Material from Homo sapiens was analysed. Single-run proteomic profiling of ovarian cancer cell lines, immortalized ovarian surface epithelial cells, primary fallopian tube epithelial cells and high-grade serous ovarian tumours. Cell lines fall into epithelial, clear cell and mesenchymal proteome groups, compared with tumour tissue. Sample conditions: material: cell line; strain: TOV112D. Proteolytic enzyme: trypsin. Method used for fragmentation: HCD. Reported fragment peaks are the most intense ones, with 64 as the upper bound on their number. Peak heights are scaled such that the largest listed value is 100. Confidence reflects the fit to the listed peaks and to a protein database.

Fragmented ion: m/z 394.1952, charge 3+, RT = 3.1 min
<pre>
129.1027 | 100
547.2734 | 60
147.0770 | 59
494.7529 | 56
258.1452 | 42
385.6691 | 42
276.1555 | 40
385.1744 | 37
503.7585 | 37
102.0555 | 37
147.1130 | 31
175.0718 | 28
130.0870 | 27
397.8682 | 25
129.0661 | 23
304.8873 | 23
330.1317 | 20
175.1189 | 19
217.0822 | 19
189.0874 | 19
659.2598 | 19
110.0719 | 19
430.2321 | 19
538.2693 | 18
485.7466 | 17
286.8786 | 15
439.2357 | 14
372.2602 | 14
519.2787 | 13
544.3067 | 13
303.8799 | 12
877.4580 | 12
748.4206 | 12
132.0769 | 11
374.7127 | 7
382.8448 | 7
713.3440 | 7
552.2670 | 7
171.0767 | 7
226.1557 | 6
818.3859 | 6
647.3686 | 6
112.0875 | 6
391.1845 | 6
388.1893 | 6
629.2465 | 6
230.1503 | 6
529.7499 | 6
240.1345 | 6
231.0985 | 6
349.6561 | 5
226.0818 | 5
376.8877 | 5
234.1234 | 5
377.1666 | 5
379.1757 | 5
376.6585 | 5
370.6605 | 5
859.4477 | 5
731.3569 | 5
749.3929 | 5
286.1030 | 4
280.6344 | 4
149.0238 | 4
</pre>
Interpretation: SSEETKKDEK
Estimated probability: 0.99
Modified residues: none | Theoretical neutral mass: 1179.5619 Da | Error: +1.6 ppm | Bonds covered: 9 of 9 | Protein match: Heterochromatin protein 1-binding protein 3 (HP1BP3, Q5SSJ5) | Location: 110-119 | Species: Homo sapiens | Observed mass: 1179.564 Da
Fragment assignments:
<pre>
129.1027 | 100 (y1-H2O)
547.2734 | 60 (y9++)
147.0770 | 59 (a2)
494.7529 | 56 (y8-H2O++)
258.1452 | 42 (y2-H2O)
385.6691 | 42 (unknown)
276.1555 | 40 (y2)
385.1744 | 37 (unknown)
503.7585 | 37 (y8++)
102.0555 | 37 (immonium E)
147.1130 | 31 (y1)
175.0718 | 28 (b2)
130.0870 | 27 (y1-NH3)
397.8682 | 25 (unknown)
129.0661 | 23 (unknown)
304.8873 | 23 (unknown)
330.1317 | 20 (unknown)
175.1189 | 19 (unknown)
217.0822 | 19 (SE internal)
189.0874 | 19 (SE-CO internal)
659.2598 | 19 (unknown)
110.0719 | 19 (unknown)
430.2321 | 19 (y7-H2O++)
538.2693 | 18 (y9-H2O++)
485.7466 | 17 (unknown)
286.8786 | 15 (unknown)
439.2357 | 14 (y7++)
372.2602 | 14 (unknown)
519.2787 | 13 (y4)
544.3067 | 13 (unknown)
303.8799 | 12 (unknown)
877.4580 | 12 (y7)
748.4206 | 12 (y6)
132.0769 | 11 (unknown)
374.7127 | 7 (y6++)
382.8448 | 7 (unknown)
713.3440 | 7 (unknown)
552.2670 | 7 (unknown)
171.0767 | 7 (unknown)
226.1557 | 6 (unknown)
818.3859 | 6 (unknown)
647.3686 | 6 (y5)
112.0875 | 6 (unknown)
391.1845 | 6 (y3)
388.1893 | 6 (precursor-H2O+++)
629.2465 | 6 (unknown)
230.1503 | 6 (TK internal)
529.7499 | 6 (unknown)
240.1345 | 6 (unknown)
231.0985 | 6 (ET internal)
349.6561 | 5 (unknown)
226.0818 | 5 (unknown)
376.8877 | 5 (unknown)
234.1234 | 5 (unknown)
377.1666 | 5 (unknown)
379.1757 | 5 (unknown)
376.6585 | 5 (unknown)
370.6605 | 5 (unknown)
859.4477 | 5 (y7-H2O)
731.3569 | 5 (unknown)
749.3929 | 5 (unknown)
286.1030 | 4 (b3-H2O)
280.6344 | 4 (unknown)
149.0238 | 4 (unknown)
</pre>